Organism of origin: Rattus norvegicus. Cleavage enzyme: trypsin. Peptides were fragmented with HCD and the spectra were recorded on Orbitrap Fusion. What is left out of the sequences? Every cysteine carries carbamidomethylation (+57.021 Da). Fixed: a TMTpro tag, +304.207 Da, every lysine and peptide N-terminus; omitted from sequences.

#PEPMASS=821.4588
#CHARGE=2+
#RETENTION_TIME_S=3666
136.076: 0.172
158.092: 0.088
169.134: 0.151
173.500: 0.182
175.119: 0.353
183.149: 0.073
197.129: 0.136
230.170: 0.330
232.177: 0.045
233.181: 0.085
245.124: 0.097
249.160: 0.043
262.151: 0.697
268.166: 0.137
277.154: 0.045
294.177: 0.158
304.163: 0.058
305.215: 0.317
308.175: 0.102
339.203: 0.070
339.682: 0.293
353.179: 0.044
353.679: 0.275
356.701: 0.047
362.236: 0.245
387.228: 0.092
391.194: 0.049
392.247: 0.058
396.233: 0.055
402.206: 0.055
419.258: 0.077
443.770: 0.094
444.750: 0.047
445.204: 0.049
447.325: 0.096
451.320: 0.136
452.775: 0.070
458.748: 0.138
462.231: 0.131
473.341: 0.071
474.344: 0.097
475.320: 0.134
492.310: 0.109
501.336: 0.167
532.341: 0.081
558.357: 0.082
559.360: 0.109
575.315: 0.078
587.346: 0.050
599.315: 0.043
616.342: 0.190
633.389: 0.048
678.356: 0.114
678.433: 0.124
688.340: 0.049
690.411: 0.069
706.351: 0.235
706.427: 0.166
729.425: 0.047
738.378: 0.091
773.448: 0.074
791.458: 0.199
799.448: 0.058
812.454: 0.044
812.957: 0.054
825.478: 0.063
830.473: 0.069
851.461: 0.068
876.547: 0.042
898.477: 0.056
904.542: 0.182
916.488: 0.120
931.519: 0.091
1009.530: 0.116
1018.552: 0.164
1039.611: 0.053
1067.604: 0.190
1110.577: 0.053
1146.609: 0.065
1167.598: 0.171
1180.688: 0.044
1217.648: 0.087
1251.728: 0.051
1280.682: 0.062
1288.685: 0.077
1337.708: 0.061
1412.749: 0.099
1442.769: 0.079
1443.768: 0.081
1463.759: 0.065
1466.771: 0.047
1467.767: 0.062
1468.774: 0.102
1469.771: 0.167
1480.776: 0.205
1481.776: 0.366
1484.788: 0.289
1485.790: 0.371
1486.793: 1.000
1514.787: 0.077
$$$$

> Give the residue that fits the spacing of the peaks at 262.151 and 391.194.
The spacing of 129.043 matches glutamate (E), whose residue mass is 129.043.

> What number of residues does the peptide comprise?
It has 13 residues.

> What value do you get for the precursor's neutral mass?
Neutral mass: 1640.903 Da; formula: (m/z − 1.00728) × 2.

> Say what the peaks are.
175.119: y1+ | 262.151: y2+ | 391.194: y3+ | 462.231: y4+ | 575.315: y5+ | 738.378: y6+ | 851.461: y7+ | 1009.530: y9+ | 1110.577: y10+ | 1167.598: y11+ | 1280.682: y12+ | 362.236: b1+ | 475.320: b2+ | 532.341: b3+ | 633.389: b4+ | 690.411: b5+ | 791.458: b6+ | 904.542: b7+ | 1067.604: b8+ | 1180.688: b9+ | 1251.728: b10+ | 158.092: y1-NH3+ | 245.124: y2-NH3+ | 445.204: y4-NH3+ | 773.448: b6-H2O+ | 447.325: a2+ | 876.547: a7+ | 1039.611: a8+ | 812.454: precursor-H2O++ | 136.076: Imm-Y | 305.215: cleaved tag | 812.957: precursor-H2O++ iso1

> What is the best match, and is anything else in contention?
1) GLGTGTLYIAESR (99%)